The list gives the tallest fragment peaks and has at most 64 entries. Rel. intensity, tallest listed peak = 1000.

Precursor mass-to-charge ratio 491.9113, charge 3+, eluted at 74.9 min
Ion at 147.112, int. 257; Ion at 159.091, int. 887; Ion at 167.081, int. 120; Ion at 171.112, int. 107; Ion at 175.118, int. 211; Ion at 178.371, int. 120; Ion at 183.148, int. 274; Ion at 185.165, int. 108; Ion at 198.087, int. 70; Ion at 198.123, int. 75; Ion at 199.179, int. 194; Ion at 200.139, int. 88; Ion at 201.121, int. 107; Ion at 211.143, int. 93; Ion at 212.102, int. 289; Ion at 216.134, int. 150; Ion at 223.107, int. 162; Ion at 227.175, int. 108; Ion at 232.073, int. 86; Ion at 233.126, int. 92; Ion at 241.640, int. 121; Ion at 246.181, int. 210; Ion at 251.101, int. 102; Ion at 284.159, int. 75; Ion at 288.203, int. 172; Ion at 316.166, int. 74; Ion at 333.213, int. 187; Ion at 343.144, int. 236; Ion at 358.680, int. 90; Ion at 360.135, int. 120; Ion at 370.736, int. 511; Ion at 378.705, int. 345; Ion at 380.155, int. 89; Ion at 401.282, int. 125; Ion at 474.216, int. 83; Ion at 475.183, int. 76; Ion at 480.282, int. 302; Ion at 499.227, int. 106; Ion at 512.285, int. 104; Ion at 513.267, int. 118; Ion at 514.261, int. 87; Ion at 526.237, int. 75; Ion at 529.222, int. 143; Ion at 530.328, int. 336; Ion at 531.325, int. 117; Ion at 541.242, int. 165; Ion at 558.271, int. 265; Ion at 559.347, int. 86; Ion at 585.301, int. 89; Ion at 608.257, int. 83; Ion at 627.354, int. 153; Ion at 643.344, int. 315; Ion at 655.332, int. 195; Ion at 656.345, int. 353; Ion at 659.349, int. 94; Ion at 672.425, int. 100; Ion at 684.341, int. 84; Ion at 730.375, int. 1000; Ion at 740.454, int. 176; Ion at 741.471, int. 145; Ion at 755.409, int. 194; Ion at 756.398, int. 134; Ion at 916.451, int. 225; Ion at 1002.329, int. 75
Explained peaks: 147.11 [y1], 246.18 [y2], 333.21 [y3], 480.28 [y4], 643.34 [y5], 730.38 [y6], 916.45 [y7], 216.13 [b2], 558.27 [b5], 198.12 [b2-H2O], 541.24 [b5-NH3], 343.14 [int. PNM], 529.22 [int. PNMW], 159.09 [immonium W]
Call: SKPNMWSYFSVK [99%]
Monoisotopic mass: 1472.7122 Da; Mass error: -0.1 ppm; Measured neutral mass: 1472.712 Da

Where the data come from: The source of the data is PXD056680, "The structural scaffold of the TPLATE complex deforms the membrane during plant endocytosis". Origin (species): Arabidopsis thaliana. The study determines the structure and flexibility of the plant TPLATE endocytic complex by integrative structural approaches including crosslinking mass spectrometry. Proteolytic enzyme: trypsin.